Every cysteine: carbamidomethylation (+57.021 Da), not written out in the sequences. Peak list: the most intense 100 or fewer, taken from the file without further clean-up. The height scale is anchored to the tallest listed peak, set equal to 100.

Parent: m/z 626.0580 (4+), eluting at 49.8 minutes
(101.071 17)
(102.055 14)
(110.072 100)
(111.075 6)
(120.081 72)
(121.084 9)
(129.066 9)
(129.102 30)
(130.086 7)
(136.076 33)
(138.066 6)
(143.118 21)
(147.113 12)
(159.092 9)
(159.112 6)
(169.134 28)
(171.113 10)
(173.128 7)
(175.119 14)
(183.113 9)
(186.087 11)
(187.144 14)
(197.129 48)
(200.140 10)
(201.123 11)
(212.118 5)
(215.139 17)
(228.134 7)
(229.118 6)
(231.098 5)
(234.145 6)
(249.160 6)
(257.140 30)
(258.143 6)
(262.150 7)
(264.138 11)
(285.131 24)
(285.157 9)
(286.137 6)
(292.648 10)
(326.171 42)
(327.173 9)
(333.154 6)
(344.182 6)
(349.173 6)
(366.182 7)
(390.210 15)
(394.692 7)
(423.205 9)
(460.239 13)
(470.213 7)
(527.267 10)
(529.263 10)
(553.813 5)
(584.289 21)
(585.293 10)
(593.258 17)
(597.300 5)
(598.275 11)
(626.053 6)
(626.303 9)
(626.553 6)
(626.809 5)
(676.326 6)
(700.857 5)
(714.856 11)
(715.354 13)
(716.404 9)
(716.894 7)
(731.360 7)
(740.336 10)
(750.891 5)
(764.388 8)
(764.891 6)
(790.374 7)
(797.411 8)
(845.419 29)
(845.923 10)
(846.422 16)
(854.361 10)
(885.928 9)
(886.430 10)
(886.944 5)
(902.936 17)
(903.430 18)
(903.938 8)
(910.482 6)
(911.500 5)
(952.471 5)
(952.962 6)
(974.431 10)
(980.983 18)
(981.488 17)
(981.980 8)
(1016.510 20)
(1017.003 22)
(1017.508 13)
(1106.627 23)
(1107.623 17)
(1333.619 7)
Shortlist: {"HFGQAGVDSLRPYVEGGFGHQSR": "99%"}
PTMs: none
Chemical formula: C110H161N35O33
Theoretical neutral mass: 2500.1996 Da
Cleavages seen: 17 of 22
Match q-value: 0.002
Stretches of unproven order: H1-F2, G3-Q4, S9-R11, P12-Y13
Peak identities:
* 101.071 = immonium Q
* 102.055 = immonium E
* 110.072 = immonium H
* 111.075 = immonium H iso1
* 120.081 = immonium F
* 121.084 = immonium F iso1
* 129.066 = internal AG
* 136.076 = immonium Y
* 173.128 = internal SL-CO
* 175.119 = y1
* 183.113 = internal SL-H2O
* 186.087 = internal GQ
* 201.123 = internal SL
* 228.134 = internal AGV
* 229.118 = internal VE
* 257.140 = a2
* 258.143 = a2 iso1
* 262.150 = y2
* 264.138 = y4^2
* 285.131 = b2
* 286.137 = internal VEG
* 292.648 = y5^2
* 333.154 = internal FGQ
* 349.173 = b7^2
* 366.182 = y6^2
* 390.210 = y3
* 394.692 = y7^2
* 423.205 = y8^2
* 470.213 = b4
* 527.267 = y4
* 584.289 = y5
* 585.293 = y5 iso1
* 598.275 = b6
* 626.053 = precursor^4
* 626.303 = precursor^4 iso1
* 626.553 = precursor^4 iso2
* 626.809 = precursor^4 iso3
* 714.856 = b13^2
* 715.354 = b13^2 iso1
* 731.360 = y6
* 764.388 = b14^2
* 764.891 = b14^2 iso1
* 845.419 = y15^2
* 845.923 = y15^2 iso1
* 846.422 = y15^2 iso2
* 885.928 = b17^2
* 886.430 = b17^2 iso1
* 902.936 = y16^2
* 903.430 = y16^2 iso1
* 903.938 = y16^2 iso2
* 952.471 = y17^2
* 974.431 = y9
* 980.983 = y18^2
* 981.488 = y18^2 iso1
* 1016.510 = y19^2
* 1017.003 = y19^2 iso1
* 1017.508 = y19^2 iso2
* 1333.619 = y12

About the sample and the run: Proteins were subjected to digestion with trypsin. Peptides were fragmented with HCD and the spectra were recorded on Q Exactive HF.